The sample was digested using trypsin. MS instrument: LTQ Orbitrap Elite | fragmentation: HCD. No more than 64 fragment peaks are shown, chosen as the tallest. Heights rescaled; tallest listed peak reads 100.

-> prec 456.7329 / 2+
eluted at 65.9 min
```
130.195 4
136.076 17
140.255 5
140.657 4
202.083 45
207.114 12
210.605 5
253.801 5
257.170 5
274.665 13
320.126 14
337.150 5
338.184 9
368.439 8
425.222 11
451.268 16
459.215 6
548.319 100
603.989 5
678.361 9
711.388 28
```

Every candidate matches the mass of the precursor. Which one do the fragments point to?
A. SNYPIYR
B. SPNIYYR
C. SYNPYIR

SNYPIYR, labeled A.

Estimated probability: 98%
Identified fragments:
y4	548.319
b2	202.083
y5	711.388
Y immonium	136.076
y3	451.268
y4++	274.665
y2	338.184
a3	337.150